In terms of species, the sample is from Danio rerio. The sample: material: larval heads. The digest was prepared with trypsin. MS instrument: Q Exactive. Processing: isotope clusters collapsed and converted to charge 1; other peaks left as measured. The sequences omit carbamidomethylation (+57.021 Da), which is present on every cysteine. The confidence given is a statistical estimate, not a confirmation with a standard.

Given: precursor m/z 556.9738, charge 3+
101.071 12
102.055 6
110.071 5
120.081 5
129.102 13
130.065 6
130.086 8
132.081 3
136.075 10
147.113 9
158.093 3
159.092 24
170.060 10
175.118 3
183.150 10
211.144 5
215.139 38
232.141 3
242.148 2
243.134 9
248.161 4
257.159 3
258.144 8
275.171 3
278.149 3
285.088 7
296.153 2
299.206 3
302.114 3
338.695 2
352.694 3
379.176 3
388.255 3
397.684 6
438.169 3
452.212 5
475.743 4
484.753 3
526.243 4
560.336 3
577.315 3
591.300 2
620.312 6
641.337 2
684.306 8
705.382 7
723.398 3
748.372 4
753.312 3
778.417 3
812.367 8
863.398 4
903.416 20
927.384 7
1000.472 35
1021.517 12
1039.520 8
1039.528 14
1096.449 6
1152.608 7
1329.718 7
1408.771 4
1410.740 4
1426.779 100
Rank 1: LEPHRAELYTALQK [99%]
Modifications: none
Molecular formula: C75H121N21O22
Theoretical neutral mass: 1667.8995 Da
Intensity explained: 49%
Bond coverage: 9 of 13
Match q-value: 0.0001
From protein: Apolipoprotein A-Ia (apoa1a, O42363)
Position in protein: 117-130
Order not fixed by the main ion series: H4-A6, E7-L8, T10-A11
Explained peaks:
* 1426.779 = y12
* 215.139 = a2
* 129.102 = y1-H2O
* 101.071 = imm Q
* 136.075 = imm Y
* 243.134 = b2
* 147.113 = y1
* 258.144 = y2-NH3
* 130.086 = y1-NH3
* 1329.718 = y11
* 705.382 = y6-H2O
* 102.055 = imm E
* 110.071 = imm H
* 1408.771 = y12-H2O
* 257.159 = y2-H2O
* 388.255 = y3
* 560.336 = y5
* 778.417 = y13++
* 352.694 = b6++
* 723.398 = y6
* 275.171 = y2
* 641.337 = b11++
* 591.300 = internal PHRAE
* 242.148 = internal LQ